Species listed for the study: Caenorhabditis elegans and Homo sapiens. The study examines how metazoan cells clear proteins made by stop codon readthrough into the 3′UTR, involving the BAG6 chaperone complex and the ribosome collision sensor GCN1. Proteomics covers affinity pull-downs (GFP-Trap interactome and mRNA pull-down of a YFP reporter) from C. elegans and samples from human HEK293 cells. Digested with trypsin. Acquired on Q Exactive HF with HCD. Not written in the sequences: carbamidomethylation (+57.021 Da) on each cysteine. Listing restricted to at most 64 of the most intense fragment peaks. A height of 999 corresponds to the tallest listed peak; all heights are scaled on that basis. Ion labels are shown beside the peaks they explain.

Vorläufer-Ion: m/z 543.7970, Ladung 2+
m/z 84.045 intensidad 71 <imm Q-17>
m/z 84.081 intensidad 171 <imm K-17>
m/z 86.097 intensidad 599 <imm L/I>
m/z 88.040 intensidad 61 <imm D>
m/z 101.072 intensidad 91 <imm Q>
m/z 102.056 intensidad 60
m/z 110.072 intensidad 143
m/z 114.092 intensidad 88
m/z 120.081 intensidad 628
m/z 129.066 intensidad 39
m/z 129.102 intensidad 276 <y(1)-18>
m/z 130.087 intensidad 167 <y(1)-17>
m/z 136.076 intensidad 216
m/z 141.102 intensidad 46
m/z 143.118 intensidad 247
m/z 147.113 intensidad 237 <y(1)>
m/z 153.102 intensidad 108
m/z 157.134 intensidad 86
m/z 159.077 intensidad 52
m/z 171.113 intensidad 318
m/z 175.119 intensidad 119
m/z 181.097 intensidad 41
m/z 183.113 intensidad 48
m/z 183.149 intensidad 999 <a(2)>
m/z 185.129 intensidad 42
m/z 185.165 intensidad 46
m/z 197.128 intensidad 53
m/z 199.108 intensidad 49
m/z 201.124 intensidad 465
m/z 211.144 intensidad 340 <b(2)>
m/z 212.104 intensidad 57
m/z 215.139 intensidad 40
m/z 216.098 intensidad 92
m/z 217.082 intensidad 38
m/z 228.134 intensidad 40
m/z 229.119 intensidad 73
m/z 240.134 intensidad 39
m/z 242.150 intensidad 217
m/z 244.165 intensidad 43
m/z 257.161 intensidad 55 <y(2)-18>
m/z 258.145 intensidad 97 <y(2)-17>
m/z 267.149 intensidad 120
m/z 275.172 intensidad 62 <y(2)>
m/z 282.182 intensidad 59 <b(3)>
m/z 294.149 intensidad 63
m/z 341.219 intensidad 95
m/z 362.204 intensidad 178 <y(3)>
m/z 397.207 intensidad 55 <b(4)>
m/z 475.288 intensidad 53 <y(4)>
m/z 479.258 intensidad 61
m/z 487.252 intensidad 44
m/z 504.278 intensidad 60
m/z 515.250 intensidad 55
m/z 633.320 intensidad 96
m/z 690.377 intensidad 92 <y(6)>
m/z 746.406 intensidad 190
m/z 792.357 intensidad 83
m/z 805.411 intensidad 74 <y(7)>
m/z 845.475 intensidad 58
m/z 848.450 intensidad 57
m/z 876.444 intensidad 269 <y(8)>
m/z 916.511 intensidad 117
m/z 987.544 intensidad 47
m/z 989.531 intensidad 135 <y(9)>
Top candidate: PLADTNLSQK [0.99]
PTMs: none; Precursor mass error: +7.1 ppm; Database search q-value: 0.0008; Taxon: Caenorhabditis elegans; Observed mass: 1085.579 Da; Specificity: one end was not made by the enzyme; Order not shown by the fragments: T5-N6